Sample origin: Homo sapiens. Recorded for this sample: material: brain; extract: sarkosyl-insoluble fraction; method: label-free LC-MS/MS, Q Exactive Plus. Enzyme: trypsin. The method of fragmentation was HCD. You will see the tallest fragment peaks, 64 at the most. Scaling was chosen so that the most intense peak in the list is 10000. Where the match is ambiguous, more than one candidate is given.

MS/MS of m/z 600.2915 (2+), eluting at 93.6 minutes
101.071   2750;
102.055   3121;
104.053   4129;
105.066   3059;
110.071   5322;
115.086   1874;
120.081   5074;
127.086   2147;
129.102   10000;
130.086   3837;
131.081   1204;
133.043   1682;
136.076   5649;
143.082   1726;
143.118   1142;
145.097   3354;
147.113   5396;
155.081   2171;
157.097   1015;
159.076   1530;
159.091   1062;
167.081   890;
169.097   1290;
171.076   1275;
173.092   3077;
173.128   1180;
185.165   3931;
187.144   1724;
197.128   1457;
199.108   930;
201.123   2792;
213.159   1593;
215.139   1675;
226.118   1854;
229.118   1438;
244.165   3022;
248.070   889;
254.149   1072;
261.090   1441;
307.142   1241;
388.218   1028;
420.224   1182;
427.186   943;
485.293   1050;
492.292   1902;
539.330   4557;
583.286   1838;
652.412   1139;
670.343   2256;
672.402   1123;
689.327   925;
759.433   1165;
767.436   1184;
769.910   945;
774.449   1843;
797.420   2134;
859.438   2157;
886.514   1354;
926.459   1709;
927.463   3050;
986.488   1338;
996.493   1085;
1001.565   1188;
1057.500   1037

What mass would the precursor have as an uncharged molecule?
The calculation (m/z − 1.00728) × 2 returns 1198.568 Da.

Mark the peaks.
| m/z | ion |
|---|---|
| 147.11 | y1 |
| 307.14 | y2 |
| 420.22 | y3 |
| 583.29 | y4 |
| 797.42 | y6 |
| 926.46 | y7 |
| 1057.50 | y8 |
| 143.08 | b2 |
| 129.10 | y1-18 |
| 130.09 | y1-17 |
| 115.09 | a2 |
| 102.06 | immonium E |
| 104.05 | immonium M |
| 133.04 | immonium C(cam) |
| 136.08 | immonium Y |

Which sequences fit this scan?
AAMETIYLC(+57.02)K, very high

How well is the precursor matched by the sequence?
Calculated m/z 600.2936 implies an error of -3.5 ppm.

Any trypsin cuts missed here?
There are none.